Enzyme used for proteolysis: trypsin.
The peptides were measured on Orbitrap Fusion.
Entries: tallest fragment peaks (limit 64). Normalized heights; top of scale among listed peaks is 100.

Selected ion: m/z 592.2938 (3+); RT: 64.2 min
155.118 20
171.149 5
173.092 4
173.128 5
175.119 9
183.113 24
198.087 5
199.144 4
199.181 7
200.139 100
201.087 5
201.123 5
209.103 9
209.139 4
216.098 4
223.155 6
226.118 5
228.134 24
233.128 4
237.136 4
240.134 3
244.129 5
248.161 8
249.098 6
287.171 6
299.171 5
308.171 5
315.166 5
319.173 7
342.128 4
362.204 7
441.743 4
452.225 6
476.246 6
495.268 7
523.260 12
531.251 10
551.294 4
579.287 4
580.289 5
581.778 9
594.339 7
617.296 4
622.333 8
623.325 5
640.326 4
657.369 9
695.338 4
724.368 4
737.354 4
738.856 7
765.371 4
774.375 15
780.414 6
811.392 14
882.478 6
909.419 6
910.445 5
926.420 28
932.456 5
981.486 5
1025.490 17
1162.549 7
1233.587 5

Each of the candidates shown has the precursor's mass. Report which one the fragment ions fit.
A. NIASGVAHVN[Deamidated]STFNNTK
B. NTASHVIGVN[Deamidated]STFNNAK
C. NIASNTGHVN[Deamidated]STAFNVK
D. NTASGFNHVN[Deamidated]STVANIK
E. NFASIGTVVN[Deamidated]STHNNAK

A

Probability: 0.99
Labelled peaks:
173.092 y3-NH3++
198.087 internal-NT-H2O
200.139 a2
209.103 internal-AH
209.139 internal-HV-CO
216.098 internal-NT
226.118 internal-SGV-H2O
228.134 b2
237.136 internal-HV
244.129 internal-SGV
248.161 y2
299.171 b3
308.171 internal-VAH
315.166 internal-ASGV
362.204 y3
476.246 y4
581.778 y10++
617.296 y11++
695.338 y13++
724.368 y6
738.856 y14++
765.371 y15-H2O++
774.375 y15++
811.392 y7
926.420 y8
1025.490 y9
1162.549 y10
1233.587 y11